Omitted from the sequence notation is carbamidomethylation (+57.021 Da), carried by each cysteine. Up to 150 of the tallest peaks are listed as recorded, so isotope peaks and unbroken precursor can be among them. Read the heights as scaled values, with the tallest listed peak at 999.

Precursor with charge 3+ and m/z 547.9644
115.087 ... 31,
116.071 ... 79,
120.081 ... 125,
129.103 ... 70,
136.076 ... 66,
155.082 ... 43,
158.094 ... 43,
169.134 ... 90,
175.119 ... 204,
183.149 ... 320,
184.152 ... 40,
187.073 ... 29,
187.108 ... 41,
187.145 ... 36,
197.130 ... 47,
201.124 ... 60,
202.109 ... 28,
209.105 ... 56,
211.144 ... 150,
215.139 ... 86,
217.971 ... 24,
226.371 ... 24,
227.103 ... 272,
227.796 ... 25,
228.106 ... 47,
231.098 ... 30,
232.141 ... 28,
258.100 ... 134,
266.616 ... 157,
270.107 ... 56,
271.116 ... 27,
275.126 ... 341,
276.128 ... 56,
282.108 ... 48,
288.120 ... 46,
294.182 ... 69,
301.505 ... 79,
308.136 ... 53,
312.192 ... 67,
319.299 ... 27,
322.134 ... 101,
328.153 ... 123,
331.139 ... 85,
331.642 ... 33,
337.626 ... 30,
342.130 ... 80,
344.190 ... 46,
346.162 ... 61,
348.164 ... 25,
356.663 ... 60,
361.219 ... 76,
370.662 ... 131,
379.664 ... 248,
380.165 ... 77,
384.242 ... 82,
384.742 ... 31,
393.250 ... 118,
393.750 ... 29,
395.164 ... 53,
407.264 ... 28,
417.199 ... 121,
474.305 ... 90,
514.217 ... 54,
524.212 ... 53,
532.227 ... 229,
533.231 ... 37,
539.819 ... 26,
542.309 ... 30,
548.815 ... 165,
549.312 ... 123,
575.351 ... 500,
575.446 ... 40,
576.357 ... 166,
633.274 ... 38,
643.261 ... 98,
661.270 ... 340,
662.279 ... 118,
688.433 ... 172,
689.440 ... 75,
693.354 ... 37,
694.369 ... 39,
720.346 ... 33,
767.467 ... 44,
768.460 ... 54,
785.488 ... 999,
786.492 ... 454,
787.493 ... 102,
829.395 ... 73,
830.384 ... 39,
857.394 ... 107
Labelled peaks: y1 +R at 175.119, y3 +SV at 361.219, y4 +L at 474.305, y5 +T at 575.351, y6 +L at 688.433, y7 +P at 785.488, y7²⁺ at 393.250, b2 +HH at 275.126, b3 +A at 346.162, b4 +A at 417.199, b4²⁺ at 209.105, b5 +D at 532.227, b5²⁺ at 266.616, b6 +E at 661.270, b6²⁺ at 331.139, b7²⁺ +P at 379.664, b8 +V at 857.394, y1-NH3 at 158.094, y3-NH3 at 344.190, y7-NH3 at 768.460, y7-H2O²⁺ at 384.242, b3-H2O at 328.153, b5-H2O at 514.217, b6-H2O at 643.261, b6-H2O²⁺ at 322.134, b7-H2O²⁺ at 370.662, a6 at 633.274, a8 at 829.395, internal PV-CO at 169.134, internal PL-CO at 183.149, internal AD at 187.073, internal SV at 187.108, internal LT-CO at 187.145, internal PV at 197.130, internal LS at 201.124, internal PL at 211.144, internal LT at 215.139, internal EP at 227.103, internal PVP at 294.182, internal PLT at 312.192, internal DEP at 342.130, internal PVPL at 407.264, internal PL-CO 13C at 184.152, internal EP 13C at 228.106, b2 13C at 276.128, b6²⁺ 13C at 331.642, b7²⁺ 13C at 380.165, y7-H2O²⁺ 13C at 384.742, y7²⁺ 13C at 393.750, b5 13C at 533.231, y5 13C at 576.357, b6 13C at 662.279, y6 13C at 689.440, y7 13C at 786.492, y7 13C2 at 787.493
Possible peptides:
1. HHAADEPVPLTLSVR	99%
Modified residues: none | Molecular formula: C72H116N22O22 | Share of listed intensity explained: 80% | Backbone bonds with an ion: 12 of 14 | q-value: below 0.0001 | From protein: Phenylacetate-CoA oxygenase subunit PaaJ (paaJ, A0ABY6IIL8) | Location: 105-119

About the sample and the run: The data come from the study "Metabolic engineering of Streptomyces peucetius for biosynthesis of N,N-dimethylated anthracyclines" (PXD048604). Sample organism: Streptomyces peucetius subsp. caesius. Proteolysis: trypsin. Spectra from Q Exactive HF, fragmentation method HCD.